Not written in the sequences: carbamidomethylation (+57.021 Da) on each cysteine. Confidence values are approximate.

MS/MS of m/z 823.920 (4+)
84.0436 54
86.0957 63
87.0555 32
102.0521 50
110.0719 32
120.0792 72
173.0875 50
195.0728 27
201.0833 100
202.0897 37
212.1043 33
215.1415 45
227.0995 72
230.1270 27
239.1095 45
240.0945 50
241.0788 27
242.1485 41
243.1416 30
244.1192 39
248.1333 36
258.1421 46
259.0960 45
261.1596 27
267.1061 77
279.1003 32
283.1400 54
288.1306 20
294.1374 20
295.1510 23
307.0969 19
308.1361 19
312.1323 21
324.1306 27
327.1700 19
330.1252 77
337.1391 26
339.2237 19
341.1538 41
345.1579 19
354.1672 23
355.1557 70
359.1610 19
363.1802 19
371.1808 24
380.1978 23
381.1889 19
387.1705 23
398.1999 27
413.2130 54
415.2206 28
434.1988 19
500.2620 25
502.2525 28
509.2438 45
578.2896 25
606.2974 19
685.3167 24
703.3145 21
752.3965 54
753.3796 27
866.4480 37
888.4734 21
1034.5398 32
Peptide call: AEEIVASNPEQFLLLQQFSNPANPEIHEK (tentative, 60%)
Measured neutral mass: 3291.651 Da
Peak labels: b2 at 201.08 | b3 at 330.13 | imm(F) at 120.08 | imm(L/I) at 86.10 | y3 at 413.21 | imm(E-H2O) at 84.04 | internal NPA at 283.14 | y6 at 752.40 | y2-H2O at 258.14 | y9-NH3++ at 509.24 | y7 at 866.45 | imm(N) at 87.06 | imm(H) at 110.07 | y9 at 1034.54

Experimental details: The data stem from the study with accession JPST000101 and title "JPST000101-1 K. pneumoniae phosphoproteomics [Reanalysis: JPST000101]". The sample was sourced from Klebsiella pneumoniae. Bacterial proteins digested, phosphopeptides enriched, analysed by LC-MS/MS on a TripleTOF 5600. The sample: extract: phosphopeptide enrichment. enzyme=trypsin. Spectra from TripleTOF 5600.